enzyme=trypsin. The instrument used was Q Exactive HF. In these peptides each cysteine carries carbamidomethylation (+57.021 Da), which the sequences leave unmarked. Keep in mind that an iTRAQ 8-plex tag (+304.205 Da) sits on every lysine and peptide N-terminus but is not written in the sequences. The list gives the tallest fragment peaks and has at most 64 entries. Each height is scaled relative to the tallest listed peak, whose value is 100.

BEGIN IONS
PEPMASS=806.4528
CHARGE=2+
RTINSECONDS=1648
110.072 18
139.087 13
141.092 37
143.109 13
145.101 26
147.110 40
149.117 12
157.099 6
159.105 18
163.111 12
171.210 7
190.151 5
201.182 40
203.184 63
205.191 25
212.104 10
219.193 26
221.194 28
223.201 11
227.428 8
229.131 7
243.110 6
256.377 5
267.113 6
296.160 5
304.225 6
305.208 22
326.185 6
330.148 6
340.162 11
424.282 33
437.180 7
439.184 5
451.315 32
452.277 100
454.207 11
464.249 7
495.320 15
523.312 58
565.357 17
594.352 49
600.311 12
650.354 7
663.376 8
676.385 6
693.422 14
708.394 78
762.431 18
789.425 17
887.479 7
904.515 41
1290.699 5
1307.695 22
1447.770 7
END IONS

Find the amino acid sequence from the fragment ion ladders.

With m/z 806.4528 and charge 2+, the precursor has a neutral mass of 1610.891 Da.

y fragments, read from the C-terminus, starting with one water and one proton (19.018):
y1 451.315: +432.297 = K(+304.21)
y2 565.357: +114.042 = N
y3 693.422: +128.065 = Q
y5 904.515: +211.093 = perhaps N + P (order unknown)
From the final y ion to the full peptide (MH+): 707.38 = a stretch of undetermined residues

Take a proton (1.007) as the start and read the b series from the N-terminus:
b1 452.277: +451.270 = F with the terminal +304.21
b2 523.312: +71.035 = A
b3 594.352: +71.040 = A
b4 708.394: +114.042 = N

Partial sequence: FAAN<211.093>QNK.

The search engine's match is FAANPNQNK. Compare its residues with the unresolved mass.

211.093: PN, 211.096 by calculation
Calculated mass 1610.899 Da; observed 1610.891 Da.

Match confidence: 99%
Labelled peaks: 305.208 (whole tag) | 340.162 (int PNQ) | 424.282 (a1) | 451.315 (y1) | 452.277 (b1) | 495.320 (a2) | 523.312 (b2) | 565.357 (y2) | 594.352 (b3) | 676.385 (y3-NH3) | 693.422 (y3) | 708.394 (b4) | 887.479 (y5-NH3) | 904.515 (y5)